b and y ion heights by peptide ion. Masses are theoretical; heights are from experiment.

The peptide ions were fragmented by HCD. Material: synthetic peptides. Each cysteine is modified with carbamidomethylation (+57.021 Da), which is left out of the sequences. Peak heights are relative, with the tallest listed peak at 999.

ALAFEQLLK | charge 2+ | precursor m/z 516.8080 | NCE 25
147.113 / 60 y1
185.128 / 519 b2
256.166 / 150 b3
260.197 / 40 y2
373.281 / 20 y3
389.229 / 30 y6++
403.234 / 10 b4
424.747 / 80 y7++
481.289 / 50 y8++
501.340 / 40 y4
630.382 / 160 y5
773.419 / 20 b7
777.451 / 350 y6
848.488 / 999 y7
886.503 / 10 b8
961.572 / 10 y8

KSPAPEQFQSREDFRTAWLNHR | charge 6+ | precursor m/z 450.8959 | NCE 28
156.593 / 60 y2++
157.097 / 50 b3++
175.119 / 480 y1
213.614 / 60 y3++
216.134 / 90 b2
305.663 / 40 b6++
312.178 / 140 y2
313.187 / 559 b3
363.196 / 60 y5++
384.224 / 969 b4
400.884 / 699 y9+++
426.221 / 539 y3
481.277 / 70 b5
534.275 / 90 y12+++
539.305 / 200 y4
563.285 / 380 y13+++
600.823 / 999 y9++
605.971 / 340 y14+++
610.320 / 110 b6
654.994 / 470 y15+++
697.680 / 270 y16+++
740.695 / 230 y17+++
824.392 / 70 b14++

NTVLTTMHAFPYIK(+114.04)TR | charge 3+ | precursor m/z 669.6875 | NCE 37
175.119 / 150 y1
216.098 / 240 b2
276.167 / 40 y2
315.166 / 90 b3
446.256 / 60 y6++
518.305 / 130 y3
623.838 / 100 y9++
631.389 / 150 y4
739.882 / 20 y11++
790.406 / 70 y12++
794.452 / 130 y5
846.948 / 60 y13++
891.505 / 999 y6
896.482 / 40 y14++
969.482 / 20 b9
1038.573 / 509 y7
1109.610 / 500 y8
1246.669 / 200 y9
1377.710 / 30 y10

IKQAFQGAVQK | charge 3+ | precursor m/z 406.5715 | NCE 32
147.113 / 310 y1
187.624 / 20 y3++
221.145 / 20 b4++
223.142 / 20 y4++
242.186 / 160 b2
251.653 / 10 y5++
275.171 / 609 y2
294.679 / 40 b5++
370.245 / 160 b3
374.240 / 430 y3
441.282 / 230 b4
445.277 / 180 y4
502.298 / 999 y5
552.812 / 100 y10++
588.350 / 90 b5
630.357 / 120 y6
777.425 / 50 y7
848.462 / 80 y8
976.521 / 30 y9

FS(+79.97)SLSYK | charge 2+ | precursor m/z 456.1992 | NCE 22
147.113 / 330 y1
310.176 / 180 y2
315.074 / 310 b2
397.208 / 470 y3
510.292 / 240 y4
597.324 / 999 y5
764.323 / 809 y6

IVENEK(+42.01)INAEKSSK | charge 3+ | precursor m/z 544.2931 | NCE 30
147.113 / 60 y1
213.160 / 240 b2
234.145 / 30 y2
321.177 / 80 y3
342.202 / 20 b3
382.201 / 20 y7++
438.743 / 20 y8++
449.272 / 50 y4
523.796 / 70 y9++
578.314 / 50 y5
585.288 / 20 b5
588.317 / 90 y10++
645.338 / 270 y11++
649.352 / 70 y6
709.860 / 999 y12++
755.393 / 20 b6
759.394 / 539 y13++
763.394 / 240 y7
876.479 / 160 y8
1046.584 / 60 y9
1175.627 / 30 y10